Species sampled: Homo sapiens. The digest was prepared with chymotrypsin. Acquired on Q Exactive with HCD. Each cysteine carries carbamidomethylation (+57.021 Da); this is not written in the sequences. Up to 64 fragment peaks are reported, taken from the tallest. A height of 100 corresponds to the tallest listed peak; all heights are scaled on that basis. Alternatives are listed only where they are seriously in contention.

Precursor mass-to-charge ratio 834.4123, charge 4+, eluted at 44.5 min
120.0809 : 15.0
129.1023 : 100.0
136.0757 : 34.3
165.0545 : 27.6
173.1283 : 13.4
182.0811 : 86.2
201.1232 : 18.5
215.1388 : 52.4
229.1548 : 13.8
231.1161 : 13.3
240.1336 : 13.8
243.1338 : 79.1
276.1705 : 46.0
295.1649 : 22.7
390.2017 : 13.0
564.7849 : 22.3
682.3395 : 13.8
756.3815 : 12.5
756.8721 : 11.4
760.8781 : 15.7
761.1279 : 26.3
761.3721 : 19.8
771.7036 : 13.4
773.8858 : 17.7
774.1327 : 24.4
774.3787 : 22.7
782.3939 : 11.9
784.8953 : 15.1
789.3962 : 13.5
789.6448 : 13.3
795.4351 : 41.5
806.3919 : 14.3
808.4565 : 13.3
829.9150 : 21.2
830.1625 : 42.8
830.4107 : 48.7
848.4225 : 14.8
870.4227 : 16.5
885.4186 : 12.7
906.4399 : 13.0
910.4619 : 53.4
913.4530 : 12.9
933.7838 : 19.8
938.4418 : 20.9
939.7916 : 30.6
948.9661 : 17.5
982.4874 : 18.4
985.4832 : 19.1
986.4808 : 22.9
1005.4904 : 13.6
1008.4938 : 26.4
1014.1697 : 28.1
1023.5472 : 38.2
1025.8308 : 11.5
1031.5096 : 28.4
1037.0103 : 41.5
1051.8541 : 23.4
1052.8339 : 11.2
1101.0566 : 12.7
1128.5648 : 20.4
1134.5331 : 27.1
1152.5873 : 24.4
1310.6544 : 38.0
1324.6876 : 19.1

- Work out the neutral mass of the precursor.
  M = (m/z − 1.00728) × 4 = 3333.620 Da.

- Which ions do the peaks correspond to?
  182.0811 [y1 +Y], 295.1649 [y2 +L], 795.4351 [y7], 910.4619 [y8 +D], 1023.5472 [y9 +I], 1152.5873 [y10 +E], 1310.6544 [y12 +GT], 848.4225 [y15²⁺ +EKQ], 986.4808 [y17²⁺ +FE], 1037.0103 [y18²⁺ +T], 1101.0566 [y19²⁺ +K], 939.7916 [y25³⁺], 982.4874 [y26³⁺ +K], 1031.5096 [y27³⁺ +F], 773.8858 [y27⁴⁺], 243.1338 [b2 +IE], 390.2017 [b3 +F], 1005.4904 [b9], 1134.5331 [b10 +E], 682.3395 [b12²⁺ +KT], 948.9661 [b16²⁺], 1014.1697 [b27³⁺], 1051.8541 [b28³⁺ +L], 215.1388 [a2], 829.9150 [precursor-H2O⁴⁺], 830.1625 [precursor-NH3⁴⁺], 173.1283 [internal SI-CO], 201.1232 [internal SI], 276.1705 [internal FK], 120.0809 [imm. F], 136.0757 [imm. Y], 774.1327 [y27⁴⁺+i], 774.3787 [y27⁴⁺+2i], 830.4107 [precursor-NH3⁴⁺+i]

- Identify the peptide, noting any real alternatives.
  - IEFKTEADAEKTFEEKQGTEIDGRSISLY, 0.99